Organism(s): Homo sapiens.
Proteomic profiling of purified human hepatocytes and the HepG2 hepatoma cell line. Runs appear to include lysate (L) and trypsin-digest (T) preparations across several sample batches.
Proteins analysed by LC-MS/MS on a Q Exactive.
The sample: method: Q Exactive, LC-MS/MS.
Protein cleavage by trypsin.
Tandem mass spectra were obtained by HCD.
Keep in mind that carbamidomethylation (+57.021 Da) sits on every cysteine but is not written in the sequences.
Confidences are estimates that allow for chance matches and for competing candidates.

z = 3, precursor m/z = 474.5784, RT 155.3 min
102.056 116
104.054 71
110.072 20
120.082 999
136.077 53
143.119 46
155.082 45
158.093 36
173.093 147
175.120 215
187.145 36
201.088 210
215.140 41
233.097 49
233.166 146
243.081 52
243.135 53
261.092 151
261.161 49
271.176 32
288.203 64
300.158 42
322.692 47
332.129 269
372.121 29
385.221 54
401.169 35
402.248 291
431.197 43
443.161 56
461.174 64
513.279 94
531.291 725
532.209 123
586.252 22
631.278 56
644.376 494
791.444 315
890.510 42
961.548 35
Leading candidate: AEMEAVFLENLR (very high, 99%)
PTMs: none
Monoisotopic mass: 1420.7021 Da
Precursor error: +8.0 ppm
From protein: Putative hydroxypyruvate isomerase (HYI, Q5T013)
Species: Homo sapiens
Measured neutral mass: 1420.713 Da
Fragment matches: Imm-E 102.056, Imm-M 104.054, Imm-F 120.082, y1-NH3+ 158.093, a2+ 173.093, y1+ 175.120, b2+ 201.088, int(LE-CO) 215.140, int(EM-CO) 233.097, int(FL-CO) 233.166, int(EM-H2O) 243.081, int(LE) 243.135, int(EM) 261.092, int(FL) 261.161, y2-NH3+ 271.176, y2+ 288.203, int(EAV) 300.158, y5++ 322.692, b3+ 332.129, y3-NH3+ 385.221, y3+ 402.248, int(MEAV) 431.197, b4-H2O+ 443.161, b4+ 461.174, y4-H2O+ 513.279, y4+ 531.291, b5+ 532.209, b6+ 631.278, y5+ 644.376, y6+ 791.444, y7+ 890.510, y8+ 961.548